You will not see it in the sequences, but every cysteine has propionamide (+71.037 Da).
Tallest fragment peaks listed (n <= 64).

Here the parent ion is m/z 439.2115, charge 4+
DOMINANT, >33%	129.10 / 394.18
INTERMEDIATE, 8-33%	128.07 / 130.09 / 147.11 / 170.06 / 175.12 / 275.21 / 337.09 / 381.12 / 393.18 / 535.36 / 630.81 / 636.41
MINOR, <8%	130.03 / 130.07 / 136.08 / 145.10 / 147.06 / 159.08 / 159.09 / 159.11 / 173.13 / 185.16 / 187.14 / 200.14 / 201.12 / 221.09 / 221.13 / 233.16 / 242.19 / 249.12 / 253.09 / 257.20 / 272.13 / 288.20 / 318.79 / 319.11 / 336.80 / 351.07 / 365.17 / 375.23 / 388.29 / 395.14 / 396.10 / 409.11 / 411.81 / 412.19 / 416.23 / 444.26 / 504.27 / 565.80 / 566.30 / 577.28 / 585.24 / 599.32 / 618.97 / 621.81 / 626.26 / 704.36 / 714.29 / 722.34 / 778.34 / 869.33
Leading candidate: CTAFHDNEETFLKK
Confidence: near certain
Monoisotopic mass: 1752.8141 Da; Error: +1.6 ppm; Bond coverage: 6 of 13; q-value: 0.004; Specificity: one end was not made by the enzyme; Stretches of unproven order: C1-F4, H5-E9
Peak annotations: 147.11 = y1+; 275.21 = y2+; 388.29 = y3+; 535.36 = y4+; 636.41 = y5+; 630.81 = y10++; 129.10 = y1-H2O+; 130.09 = y1-NH3+; 257.20 = y2-H2O+; 621.81 = y10-H2O++; 147.06 = a1+

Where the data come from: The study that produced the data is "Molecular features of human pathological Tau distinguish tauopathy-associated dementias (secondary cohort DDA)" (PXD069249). The biological source of the sample is Homo sapiens. Recorded for this sample: material: brain tissue, Brodmann area 39; extract: sarkosyl-insoluble fraction; clinical group: progressive supranuclear palsy. Protein cleavage by trypsin. Setup: Q Exactive HF, HCD.